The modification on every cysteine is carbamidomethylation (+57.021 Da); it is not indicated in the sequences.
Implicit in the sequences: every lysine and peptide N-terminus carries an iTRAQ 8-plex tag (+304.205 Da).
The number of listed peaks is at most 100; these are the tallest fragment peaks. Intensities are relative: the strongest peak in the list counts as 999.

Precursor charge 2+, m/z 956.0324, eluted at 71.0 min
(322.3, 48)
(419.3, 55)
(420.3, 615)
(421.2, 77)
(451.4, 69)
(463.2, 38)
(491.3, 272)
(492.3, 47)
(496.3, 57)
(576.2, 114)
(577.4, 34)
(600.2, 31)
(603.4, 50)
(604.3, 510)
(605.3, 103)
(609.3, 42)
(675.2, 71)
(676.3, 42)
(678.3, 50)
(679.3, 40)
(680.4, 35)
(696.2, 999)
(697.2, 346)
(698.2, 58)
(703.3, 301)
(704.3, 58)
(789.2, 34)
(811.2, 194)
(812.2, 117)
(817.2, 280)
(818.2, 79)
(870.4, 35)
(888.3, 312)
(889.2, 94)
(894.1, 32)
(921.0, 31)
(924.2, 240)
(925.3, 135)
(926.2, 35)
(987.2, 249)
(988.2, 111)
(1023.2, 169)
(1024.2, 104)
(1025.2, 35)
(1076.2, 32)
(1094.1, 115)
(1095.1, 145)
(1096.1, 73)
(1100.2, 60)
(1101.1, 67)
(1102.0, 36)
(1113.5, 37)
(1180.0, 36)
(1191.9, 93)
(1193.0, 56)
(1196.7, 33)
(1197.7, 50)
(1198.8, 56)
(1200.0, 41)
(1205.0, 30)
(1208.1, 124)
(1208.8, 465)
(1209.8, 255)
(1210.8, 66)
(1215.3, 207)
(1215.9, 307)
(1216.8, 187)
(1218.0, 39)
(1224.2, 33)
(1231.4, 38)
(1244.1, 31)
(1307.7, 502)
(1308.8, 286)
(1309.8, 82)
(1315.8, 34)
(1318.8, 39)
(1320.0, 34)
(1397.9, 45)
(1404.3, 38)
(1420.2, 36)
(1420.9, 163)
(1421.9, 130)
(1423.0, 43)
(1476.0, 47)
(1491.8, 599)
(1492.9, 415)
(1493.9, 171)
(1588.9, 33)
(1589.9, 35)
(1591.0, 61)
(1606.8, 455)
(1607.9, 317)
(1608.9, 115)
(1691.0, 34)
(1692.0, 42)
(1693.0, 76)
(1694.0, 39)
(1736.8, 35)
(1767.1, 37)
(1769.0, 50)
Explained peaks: 420.3 = b1; 421.2 = b1 M+1; 463.2 = a2; 491.3 = b2; 492.3 = b2 M+1; 496.3 = y4; 576.2 = a3; 604.3 = b3; 605.3 = b3 M+1; 609.3 = y5; 675.2 = a4; 678.3 = y6-H2O; 696.2 = y6; 697.2 = y6 M+1; 703.3 = b4; 704.3 = b4 M+1; 811.2 = y7; 812.2 = y7 M+1; 817.2 = b5; 818.2 = b5 M+1; 870.4 = b6-H2O; 888.3 = b6; 889.2 = b6 M+1; 924.2 = y8; 925.3 = y8 M+1; 1023.2 = y9; 1024.2 = y9 M+1; 1197.7 = b9-H2O; 1208.8 = y11; 1209.8 = y11 M+1; 1307.7 = y12; 1308.8 = y12 M+1; 1420.9 = y13; 1421.9 = y13 M+1; 1491.8 = y14; 1492.9 = y14 M+1; 1736.8 = b14
Top hit: DALVNAVIDSLSAYR (probable)
Chemical formula: C77[13C]7H139N22[15N]O27 | Monoisotopic mass: 1910.0416 Da | Bond coverage: 12 of 14 | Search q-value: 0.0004 | Protein: SEC24 homolog A, COPII coat complex component (Sec24a, D3ZZA8) | Protein positions: 861-875 | Neutral mass: 1910.050 Da | Order not shown by the fragments: S12-Y14

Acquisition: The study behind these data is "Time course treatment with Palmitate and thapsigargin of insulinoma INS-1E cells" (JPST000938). The sample originates from Rattus rattus. Recorded for this sample: material: INS-1E insulinoma cells; strain: INS-1E. Proteins were digested with trypsin. The spectra come from LTQ Orbitrap Velos, and fragmentation was by CID. Low-resolution MS/MS; allow 0.5 m/z on fragment masses.